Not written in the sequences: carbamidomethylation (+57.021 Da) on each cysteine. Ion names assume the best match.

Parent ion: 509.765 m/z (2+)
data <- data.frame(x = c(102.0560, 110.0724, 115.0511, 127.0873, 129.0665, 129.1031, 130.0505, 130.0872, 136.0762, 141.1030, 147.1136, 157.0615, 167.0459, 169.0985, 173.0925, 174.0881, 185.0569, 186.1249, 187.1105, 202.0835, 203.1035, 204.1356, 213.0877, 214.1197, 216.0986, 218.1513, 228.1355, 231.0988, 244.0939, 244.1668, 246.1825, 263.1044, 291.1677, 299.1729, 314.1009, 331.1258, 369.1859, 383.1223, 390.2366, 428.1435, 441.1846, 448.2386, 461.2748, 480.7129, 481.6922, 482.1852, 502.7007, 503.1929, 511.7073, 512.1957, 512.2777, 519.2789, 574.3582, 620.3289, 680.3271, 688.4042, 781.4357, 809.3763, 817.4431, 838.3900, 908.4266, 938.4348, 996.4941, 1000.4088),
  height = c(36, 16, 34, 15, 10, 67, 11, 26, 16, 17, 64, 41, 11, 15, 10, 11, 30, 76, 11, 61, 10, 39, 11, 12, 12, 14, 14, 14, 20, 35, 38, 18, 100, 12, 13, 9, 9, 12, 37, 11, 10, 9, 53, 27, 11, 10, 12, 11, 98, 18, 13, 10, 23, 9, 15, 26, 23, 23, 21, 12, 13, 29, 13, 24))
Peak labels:
  147.1136 y1 +K
  204.1356 y2 +G
  291.1677 y3 +S
  390.2366 y4 +V
  461.2748 y5 +A
  574.3582 y6 +L
  688.4042 y7 +N
  817.4431 y8 +E
  202.0835 b2 +SN
  331.1258 b3 +E
  129.1031 y1-18
  130.0872 y1-17
  186.1249 y2-18
  187.1105 y2-17
  185.0569 b2-17
  314.1009 b3-17
  428.1435 b4-17
  174.0881 a2
  299.1729 int. NLA
  102.0560 immonium E
Assignment: SNENLAVSGK (very strong)
Modified residues: none
Formula: C41H71N13O17
Bond coverage: 8 of 9
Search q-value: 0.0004
Protein: E3 ubiquitin-protein ligase (RSP5, Q59Y21)
Residues: 124-133
Species: Candida albicans
Stretches of unproven order: S1-N2

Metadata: The biological source of the sample is Candida albicans. Conditions of this sample: material: isolated mitochondria; extract: FASP trypsin digest. The protease here was trypsin. Measured on LTQ Orbitrap Elite (HCD).